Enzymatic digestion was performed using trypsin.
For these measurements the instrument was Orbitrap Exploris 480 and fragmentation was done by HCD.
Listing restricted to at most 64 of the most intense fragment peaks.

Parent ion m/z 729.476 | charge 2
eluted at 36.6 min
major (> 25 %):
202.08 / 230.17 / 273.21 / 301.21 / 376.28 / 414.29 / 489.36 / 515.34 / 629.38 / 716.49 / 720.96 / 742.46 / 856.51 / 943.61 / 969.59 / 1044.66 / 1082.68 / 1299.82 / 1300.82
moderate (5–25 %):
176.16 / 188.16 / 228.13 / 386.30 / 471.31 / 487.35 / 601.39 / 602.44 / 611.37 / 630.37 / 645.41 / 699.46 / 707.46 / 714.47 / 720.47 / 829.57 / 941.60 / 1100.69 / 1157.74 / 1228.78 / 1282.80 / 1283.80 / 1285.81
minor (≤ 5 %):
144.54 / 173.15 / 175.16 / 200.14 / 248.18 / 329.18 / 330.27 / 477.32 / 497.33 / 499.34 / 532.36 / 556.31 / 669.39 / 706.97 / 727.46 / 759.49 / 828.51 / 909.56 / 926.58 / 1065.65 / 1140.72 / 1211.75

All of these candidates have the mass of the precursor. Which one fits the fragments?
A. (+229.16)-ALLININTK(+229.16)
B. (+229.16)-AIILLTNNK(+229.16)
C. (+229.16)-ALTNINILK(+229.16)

Pick C, (+229.16)-ALTNINILK(+229.16). Matched fragment ions of the b and y series: 7 for A, 6 for B and 16 for C.

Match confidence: 0.99
What each peak is: 200.14: internal NI-CO, 228.13: internal NI, 230.17: whole tag, 273.21: a1, 301.21: b1, 329.18: internal LTN, 376.28: y1, 386.30: a2, 414.29: b2, 487.35: a3, 489.36: y2, 497.33: b3-H2O, 515.34: b3, 601.39: a4, 602.44: y3, 611.37: b4-H2O, 629.38: b4, 699.46: y4-NH3, 714.47: a5, 716.49: y4, 720.47: prec-H2O 2+, 720.96: prec-NH3 2+, 742.46: b5, 828.51: a6, 829.57: y5, 856.51: b6, 926.58: y6-NH3, 941.60: a7, 943.61: y6, 969.59: b7, 1044.66: y7, 1065.65: b8-NH3, 1082.68: b8, 1140.72: y8-NH3, 1157.74: y8